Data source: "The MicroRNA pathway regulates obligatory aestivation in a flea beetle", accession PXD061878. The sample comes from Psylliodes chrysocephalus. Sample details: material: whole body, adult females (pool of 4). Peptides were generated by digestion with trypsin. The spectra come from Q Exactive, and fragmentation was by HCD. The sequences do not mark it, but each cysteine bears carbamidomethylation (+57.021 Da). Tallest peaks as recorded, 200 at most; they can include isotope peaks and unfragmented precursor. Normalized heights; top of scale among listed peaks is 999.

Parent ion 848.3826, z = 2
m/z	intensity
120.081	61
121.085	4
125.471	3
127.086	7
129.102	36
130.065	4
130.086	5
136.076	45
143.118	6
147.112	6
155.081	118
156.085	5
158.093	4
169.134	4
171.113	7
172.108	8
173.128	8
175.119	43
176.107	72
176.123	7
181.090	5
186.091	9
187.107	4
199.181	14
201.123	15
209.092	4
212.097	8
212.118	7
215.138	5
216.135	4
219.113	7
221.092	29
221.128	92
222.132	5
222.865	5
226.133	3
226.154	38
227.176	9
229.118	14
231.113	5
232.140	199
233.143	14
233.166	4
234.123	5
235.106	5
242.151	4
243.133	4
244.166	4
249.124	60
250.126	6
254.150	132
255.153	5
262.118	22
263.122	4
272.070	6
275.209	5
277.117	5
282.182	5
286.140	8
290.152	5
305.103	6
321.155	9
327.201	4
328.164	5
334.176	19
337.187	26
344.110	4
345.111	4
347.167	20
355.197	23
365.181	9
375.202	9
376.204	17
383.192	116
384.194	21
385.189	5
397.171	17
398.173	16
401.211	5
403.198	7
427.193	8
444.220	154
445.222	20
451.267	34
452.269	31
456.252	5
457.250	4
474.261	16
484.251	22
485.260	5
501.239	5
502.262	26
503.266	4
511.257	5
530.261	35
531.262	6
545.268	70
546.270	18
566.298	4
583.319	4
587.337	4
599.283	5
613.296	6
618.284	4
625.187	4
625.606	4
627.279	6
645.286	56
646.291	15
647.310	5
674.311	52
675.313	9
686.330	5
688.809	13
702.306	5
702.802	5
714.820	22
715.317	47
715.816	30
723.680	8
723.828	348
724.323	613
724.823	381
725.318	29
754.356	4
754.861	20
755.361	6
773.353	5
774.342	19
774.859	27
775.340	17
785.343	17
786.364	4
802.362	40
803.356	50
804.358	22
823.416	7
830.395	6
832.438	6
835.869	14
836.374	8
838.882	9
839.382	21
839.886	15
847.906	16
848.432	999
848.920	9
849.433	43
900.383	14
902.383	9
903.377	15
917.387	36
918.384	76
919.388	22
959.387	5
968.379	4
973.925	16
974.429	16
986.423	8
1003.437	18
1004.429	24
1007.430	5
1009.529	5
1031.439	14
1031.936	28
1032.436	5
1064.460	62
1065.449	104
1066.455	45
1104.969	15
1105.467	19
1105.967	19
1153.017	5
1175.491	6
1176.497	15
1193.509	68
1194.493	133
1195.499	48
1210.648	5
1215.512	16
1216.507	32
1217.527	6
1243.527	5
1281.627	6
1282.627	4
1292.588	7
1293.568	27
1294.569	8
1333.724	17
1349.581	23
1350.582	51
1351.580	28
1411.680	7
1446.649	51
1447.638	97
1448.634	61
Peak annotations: y1 at 175.12; y2 at 232.14; y3 at 347.17; y4 at 444.22; y5 at 545.27; y6 at 674.31; y7 at 803.36; y8 at 918.38; y9 at 1065.45; y10 at 1194.49; y11 at 1293.57; y12 at 1350.58; y13 at 1447.64; y13++ at 724.32; b2 at 249.12; b4 at 403.20; b5 at 502.26; b12 at 1349.58; y1-NH3 at 158.09; y4-NH3 at 427.19; y7-H2O at 785.34; y13-H2O++ at 715.32; b2-H2O at 231.11; b3-H2O at 328.16; b4-H2O at 385.19; b5-H2O at 484.25; b6-H2O at 613.30; b9-H2O at 1004.43; a2 at 221.13; a4 at 375.20; parent-H2O++ at 839.38; internal PG-CO at 127.09; internal PG at 155.08; internal VE-CO at 201.12; internal VE at 229.12; internal PGV at 254.15; internal EF at 277.12; internal GVE at 286.14; internal TPGV at 355.20; internal PGVE at 383.19; internal PGVEF at 530.26; internal PGVEFD at 645.29; immonium F at 120.08; immonium F iso1 at 121.09; internal PG iso1 at 156.09; y1 iso1 at 176.12; a2 iso1 at 222.13; y2 iso1 at 233.14; b2 iso1 at 250.13; internal PGV iso1 at 255.15; internal PGVE iso1 at 384.19; y4 iso1 at 445.22; b5 iso1 at 503.27; internal PGVEF iso1 at 531.26; y5 iso1 at 546.27; internal PGVEFD iso1 at 646.29; y6 iso1 at 675.31; y13-H2O++ iso1 at 715.82; y13++ iso1 at 724.82; y13++ iso2 at 725.32; y7 iso1 at 804.36; parent-H2O++ iso1 at 839.89; y8 iso1 at 919.39; y9 iso1 at 1066.46; y10 iso1 at 1195.50; y11 iso1 at 1294.57; y12 iso1 at 1351.58; y13 iso1 at 1448.63
Best hit: FTPGVEFDQ(deam)ETPDGR, probability 0.98
Molecular formula: C74H106N18O28
Cleavages seen: 13 of 14
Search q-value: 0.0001
From protein: Fatty acid-binding protein, muscle (PSYICH_LOCUS9855, A0A9P0D148)
Residues the ladder does not order: F1-T2